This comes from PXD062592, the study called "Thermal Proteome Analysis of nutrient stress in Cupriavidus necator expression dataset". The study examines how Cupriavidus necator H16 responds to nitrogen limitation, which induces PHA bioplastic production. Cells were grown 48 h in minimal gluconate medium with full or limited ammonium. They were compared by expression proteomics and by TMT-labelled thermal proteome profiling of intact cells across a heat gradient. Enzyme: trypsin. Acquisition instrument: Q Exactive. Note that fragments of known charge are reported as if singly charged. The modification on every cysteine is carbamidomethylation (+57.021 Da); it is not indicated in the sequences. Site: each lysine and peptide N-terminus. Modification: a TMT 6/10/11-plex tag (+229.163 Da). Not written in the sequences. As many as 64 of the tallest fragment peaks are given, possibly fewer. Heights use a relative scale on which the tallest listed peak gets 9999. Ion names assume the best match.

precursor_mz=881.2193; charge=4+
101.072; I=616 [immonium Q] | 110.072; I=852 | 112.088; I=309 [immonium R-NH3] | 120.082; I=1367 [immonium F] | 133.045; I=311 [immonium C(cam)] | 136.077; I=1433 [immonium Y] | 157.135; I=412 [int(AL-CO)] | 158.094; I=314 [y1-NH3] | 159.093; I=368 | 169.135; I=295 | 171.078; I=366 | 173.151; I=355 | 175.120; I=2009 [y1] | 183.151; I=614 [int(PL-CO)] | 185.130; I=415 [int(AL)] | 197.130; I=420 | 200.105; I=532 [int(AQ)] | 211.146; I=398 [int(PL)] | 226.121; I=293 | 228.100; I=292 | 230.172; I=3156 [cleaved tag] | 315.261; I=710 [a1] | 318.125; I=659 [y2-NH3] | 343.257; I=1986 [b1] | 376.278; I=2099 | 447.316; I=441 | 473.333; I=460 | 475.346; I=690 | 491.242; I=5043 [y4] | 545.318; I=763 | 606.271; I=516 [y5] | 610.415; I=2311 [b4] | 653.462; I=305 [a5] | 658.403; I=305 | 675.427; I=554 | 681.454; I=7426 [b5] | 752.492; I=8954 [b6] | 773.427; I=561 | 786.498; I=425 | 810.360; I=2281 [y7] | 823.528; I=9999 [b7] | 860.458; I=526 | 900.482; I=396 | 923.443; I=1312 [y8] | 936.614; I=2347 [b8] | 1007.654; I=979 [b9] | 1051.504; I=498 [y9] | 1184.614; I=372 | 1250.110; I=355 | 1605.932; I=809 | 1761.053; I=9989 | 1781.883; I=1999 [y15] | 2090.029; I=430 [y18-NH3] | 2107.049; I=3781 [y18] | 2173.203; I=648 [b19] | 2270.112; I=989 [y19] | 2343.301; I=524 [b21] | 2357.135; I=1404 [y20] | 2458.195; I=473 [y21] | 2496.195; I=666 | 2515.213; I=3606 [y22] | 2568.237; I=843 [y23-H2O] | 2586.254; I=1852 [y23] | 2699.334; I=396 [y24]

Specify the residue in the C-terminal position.
It is arginine (R).

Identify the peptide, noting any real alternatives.
LPLGAAALAGTSYPIDREFVAQQLGFDGVCR
Reliability: 99%

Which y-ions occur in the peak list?
y1, y4, y5, y7, y8, y9, y15, y18, y19, y20, y21, y22, y23 and y24.